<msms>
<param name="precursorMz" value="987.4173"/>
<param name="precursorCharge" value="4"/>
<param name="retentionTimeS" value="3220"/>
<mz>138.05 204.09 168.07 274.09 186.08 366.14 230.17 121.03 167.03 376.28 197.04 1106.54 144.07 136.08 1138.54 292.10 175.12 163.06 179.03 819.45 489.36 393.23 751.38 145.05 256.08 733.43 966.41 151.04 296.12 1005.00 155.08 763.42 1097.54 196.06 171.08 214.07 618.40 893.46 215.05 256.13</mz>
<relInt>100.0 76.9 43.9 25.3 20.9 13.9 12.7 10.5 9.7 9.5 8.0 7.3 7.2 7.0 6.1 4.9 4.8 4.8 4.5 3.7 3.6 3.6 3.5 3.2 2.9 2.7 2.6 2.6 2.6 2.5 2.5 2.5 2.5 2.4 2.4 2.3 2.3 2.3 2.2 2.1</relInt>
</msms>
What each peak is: none
Best candidate: unknown

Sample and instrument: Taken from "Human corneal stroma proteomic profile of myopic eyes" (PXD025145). In terms of species, the sample is from Homo sapiens. Cross-sectional case-control study comparing the corneal stroma proteome of eyes with low versus high myopia, using lenticules removed during small incision lenticule extraction surgery. Nine eyes per group were pooled into three mixtures per group, labelled with TMT and analysed together in one multiplex split into fractions; key proteins were validated by PRM. Sample conditions: run type: fraction series; material: corneal stroma tissue (surgical lenticule); clinical group: myopia; tmt channels: low myopia (3 pools) and high myopia (3 pools); fraction: fraction 5. Digest: trypsin. How were the spectra acquired? On Q Exactive, using HCD.